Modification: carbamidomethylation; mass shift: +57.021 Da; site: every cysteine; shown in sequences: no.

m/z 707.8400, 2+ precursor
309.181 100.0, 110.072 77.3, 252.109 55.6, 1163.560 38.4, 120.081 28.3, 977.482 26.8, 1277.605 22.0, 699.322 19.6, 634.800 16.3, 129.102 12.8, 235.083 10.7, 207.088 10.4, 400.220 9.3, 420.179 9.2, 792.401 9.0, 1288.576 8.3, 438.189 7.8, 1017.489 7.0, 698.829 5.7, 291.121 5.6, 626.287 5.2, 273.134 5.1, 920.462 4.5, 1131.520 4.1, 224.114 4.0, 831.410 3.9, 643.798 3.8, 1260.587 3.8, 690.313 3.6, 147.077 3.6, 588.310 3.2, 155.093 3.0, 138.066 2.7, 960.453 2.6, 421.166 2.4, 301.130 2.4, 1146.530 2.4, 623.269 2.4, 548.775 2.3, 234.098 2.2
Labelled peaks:
y1	147.077
y5	588.310
y7	792.401
y8	920.462
y9	977.482
y10	1163.560
y11	1277.605
b2	252.109
b3	438.189
b5	623.269
b9(2+)	548.775
b11(2+)	634.800
y9-17	960.453
y10-17	1146.530
y11-17	1260.587
b2-18	234.098
b2-17	235.083
b3-18	420.179
b3-17	421.166
b11-17(2+)	626.287
a2	224.114
p-18(2+)	698.829
p-17(2+)	699.322
int NW-28	273.134
int NW	301.130
imm. H	110.072
imm. F	120.081
Peptide call: HNWGQGFRLGDQ 99%
Modified residues: none; Chemical formula: C62H87N21O18; Monoisotopic mass: 1413.6538 Da; Bonds covered: 8 of 11; From protein: Derlin-1 (DERL1, Q9BUN8); Measured neutral mass: 1413.665 Da

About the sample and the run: The sample derives from Homo sapiens. The sample: material: glioblastoma cell line cells. Method used for fragmentation: HCD.